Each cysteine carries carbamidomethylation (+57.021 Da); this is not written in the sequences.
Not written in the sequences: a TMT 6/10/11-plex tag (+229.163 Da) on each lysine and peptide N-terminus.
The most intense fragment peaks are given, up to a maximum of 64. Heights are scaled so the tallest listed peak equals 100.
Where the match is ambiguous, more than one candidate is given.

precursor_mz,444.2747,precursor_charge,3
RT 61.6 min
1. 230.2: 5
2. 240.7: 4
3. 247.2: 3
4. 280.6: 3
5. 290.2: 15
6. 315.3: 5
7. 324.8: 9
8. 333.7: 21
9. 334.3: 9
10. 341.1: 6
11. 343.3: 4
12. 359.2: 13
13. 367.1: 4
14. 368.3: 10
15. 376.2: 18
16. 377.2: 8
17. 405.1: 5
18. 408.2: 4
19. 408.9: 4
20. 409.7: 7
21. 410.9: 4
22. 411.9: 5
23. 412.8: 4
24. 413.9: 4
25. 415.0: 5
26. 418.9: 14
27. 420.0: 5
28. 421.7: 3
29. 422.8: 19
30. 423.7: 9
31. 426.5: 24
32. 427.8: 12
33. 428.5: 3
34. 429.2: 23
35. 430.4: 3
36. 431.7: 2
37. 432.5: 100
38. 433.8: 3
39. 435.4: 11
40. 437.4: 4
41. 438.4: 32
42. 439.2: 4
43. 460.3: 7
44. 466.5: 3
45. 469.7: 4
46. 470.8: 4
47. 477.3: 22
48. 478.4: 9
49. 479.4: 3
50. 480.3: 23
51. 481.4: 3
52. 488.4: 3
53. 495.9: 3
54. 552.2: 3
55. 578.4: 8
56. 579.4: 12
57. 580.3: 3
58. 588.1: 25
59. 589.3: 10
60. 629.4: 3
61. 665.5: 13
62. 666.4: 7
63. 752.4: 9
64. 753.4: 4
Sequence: IHVSSTTK, probability 0.99
Precursor error: +0.1 ppm
Cleavages seen: 7 of 7
Protein match: Atrial natriuretic peptide receptor 2 (NPR2, P20594)
Location: 999-1006
Protein's organism: Homo sapiens
Order not fixed by the main ion series: none
Explained peaks: {"315.3": "a1", "333.7": "b4 2+ or y4 2+", "343.3": "b1", "376.2": "y1", "418.9": "b6-H2O 2+", "426.5": "y6 2+", "427.8": "b6 2+", "438.4": "p-H2O 3+", "460.3": "y2-NH3", "477.3": "y2", "480.3": "b2", "481.4": "b2 M+1", "578.4": "y3", "579.4": "b3", "580.3": "b3 M+1", "665.5": "y4", "752.4": "y5"}

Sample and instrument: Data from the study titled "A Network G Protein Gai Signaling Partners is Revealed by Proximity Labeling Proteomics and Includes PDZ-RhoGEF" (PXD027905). The sample was obtained from Homo sapiens. The proteins had been digested by trypsin. The instrument was Orbitrap Fusion, and the fragmentation method was CID. Fragment m/z values are accurate only to about 0.5.